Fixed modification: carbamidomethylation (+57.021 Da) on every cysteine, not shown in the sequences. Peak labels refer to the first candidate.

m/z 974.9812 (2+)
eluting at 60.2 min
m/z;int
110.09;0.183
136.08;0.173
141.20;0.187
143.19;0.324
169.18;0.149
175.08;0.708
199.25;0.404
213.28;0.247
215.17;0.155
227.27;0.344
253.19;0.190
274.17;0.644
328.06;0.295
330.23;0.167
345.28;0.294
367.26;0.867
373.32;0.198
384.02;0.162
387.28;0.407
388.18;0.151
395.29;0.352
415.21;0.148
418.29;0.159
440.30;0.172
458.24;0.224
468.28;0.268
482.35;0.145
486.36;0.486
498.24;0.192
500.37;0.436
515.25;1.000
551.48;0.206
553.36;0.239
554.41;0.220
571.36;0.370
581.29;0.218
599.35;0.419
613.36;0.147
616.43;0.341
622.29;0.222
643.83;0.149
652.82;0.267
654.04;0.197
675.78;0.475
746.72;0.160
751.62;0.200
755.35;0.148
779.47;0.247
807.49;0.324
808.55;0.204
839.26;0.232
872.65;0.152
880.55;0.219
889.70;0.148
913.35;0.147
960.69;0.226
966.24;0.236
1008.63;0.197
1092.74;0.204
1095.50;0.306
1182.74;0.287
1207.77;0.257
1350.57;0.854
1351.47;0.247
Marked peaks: {"b4-H2O": 367.26, "y12": 1350.57, "y1": 175.08, "y12++": 675.78, "b5": 500.37, "b6": 599.35, "a2": 199.25, "a6": 571.36, "b2": 227.27, "y9": 1095.50, "b3": 328.06, "y10": 1182.74, "y12 isotope": 1351.47, "precursor-H2O++": 966.24, "y5": 622.29, "y7": 880.55, "b6-H2O": 581.29, "y4": 551.48, "y8": 1008.63, "b5-H2O": 482.35}
Interpretation: LLTGDVPASSQEEATQFR (secure, 99%)
Mods: none
Elemental formula: C83H133N23O31
Matched intensity: 41%
Bonds covered: 11 of 17
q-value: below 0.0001

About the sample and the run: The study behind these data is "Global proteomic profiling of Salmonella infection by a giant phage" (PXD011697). Proteolytic enzyme: trypsin. MS used: Orbitrap Fusion Lumos. Fragment masses are of low resolution, good to about 0.5 m/z.